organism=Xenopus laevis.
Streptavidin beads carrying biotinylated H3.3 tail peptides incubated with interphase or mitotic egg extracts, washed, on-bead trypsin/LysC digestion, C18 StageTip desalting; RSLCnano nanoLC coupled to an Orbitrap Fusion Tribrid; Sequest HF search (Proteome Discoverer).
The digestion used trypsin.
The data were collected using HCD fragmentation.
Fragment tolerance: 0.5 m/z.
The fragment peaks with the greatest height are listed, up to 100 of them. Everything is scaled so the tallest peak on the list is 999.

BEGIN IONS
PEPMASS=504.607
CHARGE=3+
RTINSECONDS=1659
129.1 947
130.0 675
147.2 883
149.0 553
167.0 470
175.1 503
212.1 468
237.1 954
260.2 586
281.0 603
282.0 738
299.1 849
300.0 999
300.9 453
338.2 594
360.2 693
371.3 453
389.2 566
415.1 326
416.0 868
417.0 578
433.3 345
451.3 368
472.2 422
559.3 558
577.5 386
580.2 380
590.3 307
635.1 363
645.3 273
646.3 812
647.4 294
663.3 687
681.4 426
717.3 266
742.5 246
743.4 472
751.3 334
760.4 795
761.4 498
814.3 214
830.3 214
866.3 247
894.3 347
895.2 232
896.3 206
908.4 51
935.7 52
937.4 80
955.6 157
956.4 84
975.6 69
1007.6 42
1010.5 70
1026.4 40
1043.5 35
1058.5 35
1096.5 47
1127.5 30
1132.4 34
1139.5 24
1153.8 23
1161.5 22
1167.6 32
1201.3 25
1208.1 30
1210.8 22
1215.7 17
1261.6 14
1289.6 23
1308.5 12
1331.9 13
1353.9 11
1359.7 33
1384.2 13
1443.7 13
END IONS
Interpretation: VHTLETANSGLELK
Probability correct: 0.99
Molecular formula: C65H110N18O23; Calculated monoisotopic mass: 1510.7991 Da; Bonds covered: 12 of 13; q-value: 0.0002; Precursor neutral mass: 1510.799 Da; Residues the ladder does not order: V1-H2
Interpreted peaks: 129.1 -> y1-18 | 147.2 -> y1 | 237.1 -> b2 | 260.2 -> y2 | 338.2 -> b3 | 389.2 -> y3 | 416.0 -> y8^2 | 451.3 -> b4 | 559.3 -> y5 | 580.2 -> b5 | 646.3 -> y6 | 647.4 -> y6+i | 681.4 -> b6 | 742.5 -> y7-18 | 760.4 -> y7 | 761.4 -> y7+i | 866.3 -> b8 | 1010.5 -> b10 | 1043.5 -> y10-18